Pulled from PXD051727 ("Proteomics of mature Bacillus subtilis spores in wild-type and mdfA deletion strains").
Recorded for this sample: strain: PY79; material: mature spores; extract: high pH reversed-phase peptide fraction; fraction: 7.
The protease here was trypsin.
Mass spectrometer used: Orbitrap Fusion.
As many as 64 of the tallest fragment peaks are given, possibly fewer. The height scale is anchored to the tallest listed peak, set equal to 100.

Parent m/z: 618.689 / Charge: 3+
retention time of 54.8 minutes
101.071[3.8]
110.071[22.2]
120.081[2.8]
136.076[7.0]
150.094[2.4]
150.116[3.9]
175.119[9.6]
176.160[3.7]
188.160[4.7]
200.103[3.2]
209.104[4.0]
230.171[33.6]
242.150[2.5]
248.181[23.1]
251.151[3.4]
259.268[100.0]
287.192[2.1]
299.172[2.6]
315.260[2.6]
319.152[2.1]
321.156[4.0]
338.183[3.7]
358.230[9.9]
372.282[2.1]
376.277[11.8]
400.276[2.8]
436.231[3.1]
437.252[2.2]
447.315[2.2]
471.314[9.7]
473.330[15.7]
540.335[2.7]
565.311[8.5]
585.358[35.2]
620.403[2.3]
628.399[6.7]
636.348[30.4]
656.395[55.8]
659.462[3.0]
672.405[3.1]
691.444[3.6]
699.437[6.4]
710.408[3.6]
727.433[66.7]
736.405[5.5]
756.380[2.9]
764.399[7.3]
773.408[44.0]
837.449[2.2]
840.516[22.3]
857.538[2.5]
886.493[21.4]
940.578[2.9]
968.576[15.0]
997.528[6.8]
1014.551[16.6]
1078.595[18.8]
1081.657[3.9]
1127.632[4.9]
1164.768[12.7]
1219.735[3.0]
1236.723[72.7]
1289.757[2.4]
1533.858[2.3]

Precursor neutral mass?
1853.045 Da, i.e. (m/z − 1.00728) × 3.

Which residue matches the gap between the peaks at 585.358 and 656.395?
Taking the difference yields 71.037, in agreement with alanine (A), residue mass 71.037.

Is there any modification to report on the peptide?
Yes, namely a TMT 6/10/11-plex tag on the N-terminus.

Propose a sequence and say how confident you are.
* [+229.1629]-QLNAAIQLHAQVYR (99%)

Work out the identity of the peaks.
b5 = 727.433; b4 = 656.395; y6 = 773.408; b3 = 585.358; tag ion = 230.171; y5 = 636.348; b6 = 840.516; imm H = 110.071; y7 = 886.493; y8 = 1014.551; b7 = 968.576; b1 = 358.230; b2 = 471.314; y1 = 175.119; y4 = 565.311; imm Y = 136.076; y8-NH3 = 997.528; a4 = 628.399; a5 = 699.437; y9 = 1127.632; internal HA = 209.104; y2-NH3 = 321.156; b8 = 1081.657; imm Q = 101.071; y2 = 338.183; b5-NH3 = 710.408; internal LH = 251.151; internal AQ = 200.103; internal HAQV = 436.231; y6-NH3 = 756.380; a7 = 940.578; internal LNA = 299.172; internal IQ = 242.150; b10 = 1289.757; y3 = 437.252

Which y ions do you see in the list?
y1, y2, y3, y4, y5, y6, y7, y8 and y9.

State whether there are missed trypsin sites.
None were missed.

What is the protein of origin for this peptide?
Spore coat protein F (cotF, P23261), residues 116 to 129.

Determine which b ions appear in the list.
b1, b2, b3, b4, b5, b6, b7, b8 and b10.